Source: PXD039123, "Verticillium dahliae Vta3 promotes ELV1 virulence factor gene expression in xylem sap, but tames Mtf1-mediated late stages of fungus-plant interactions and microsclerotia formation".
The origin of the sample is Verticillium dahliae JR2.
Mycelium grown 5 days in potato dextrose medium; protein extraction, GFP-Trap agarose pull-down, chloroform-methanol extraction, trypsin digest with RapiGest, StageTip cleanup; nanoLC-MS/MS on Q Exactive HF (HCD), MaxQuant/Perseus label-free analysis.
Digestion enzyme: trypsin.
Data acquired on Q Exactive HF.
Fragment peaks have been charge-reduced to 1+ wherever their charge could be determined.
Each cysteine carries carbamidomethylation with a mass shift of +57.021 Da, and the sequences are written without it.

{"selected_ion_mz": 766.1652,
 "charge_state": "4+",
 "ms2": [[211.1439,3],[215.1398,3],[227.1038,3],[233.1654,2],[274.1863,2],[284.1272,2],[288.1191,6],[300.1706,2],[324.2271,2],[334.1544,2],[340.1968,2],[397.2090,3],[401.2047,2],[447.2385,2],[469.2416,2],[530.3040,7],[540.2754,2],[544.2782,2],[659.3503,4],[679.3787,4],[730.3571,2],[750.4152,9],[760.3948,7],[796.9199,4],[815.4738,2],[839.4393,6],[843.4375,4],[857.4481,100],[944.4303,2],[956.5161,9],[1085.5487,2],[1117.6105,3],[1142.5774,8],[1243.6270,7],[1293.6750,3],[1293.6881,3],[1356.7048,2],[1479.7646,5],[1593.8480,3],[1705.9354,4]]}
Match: APGGKEPLPEGLFWLLLTGEVPTEQQVR, probability 0.99
Molecular formula: C141H221N35O41 | Calculated mass: 3060.6284 Da | Precursor mass error: +1.1 ppm | Explained intensity: 89% | Protein: Citrate synthase (BJF96_g5019, A0A2J8E507) | Position in protein: 114-141 | Organism: Verticillium dahliae | Residues the ladder does not order: A1-E6, P7-L8, P9-F13, V27-R28
Peak labels: 274.1863 = y2, 530.3040 = y4, 659.3503 = y5, 760.3948 = y6, 857.4481 = y7, 956.5161 = y8, 1085.5487 = y9, 1142.5774 = y10, 1243.6270 = y11, 1356.7048 = y12, 540.2754 = b6, 750.4152 = b8, 1293.6881 = b13, 1479.7646 = b14, 796.9199 = b15^2, 1705.9354 = b16, 839.4393 = y7-H2O, 211.1439 = internal-PL, 215.1398 = internal-LT, 227.1038 = internal-EP, 288.1191 = internal-TGE, 300.1706 = internal-WL, 334.1544 = internal-FW, 340.1968 = internal-PGGK, 397.2090 = internal-LPEG, 401.2047 = internal-LTGE, 447.2385 = internal-LFW, 469.2416 = internal-PGGKE, 544.2782 = internal-PEGLF, 730.3571 = internal-PEGLFW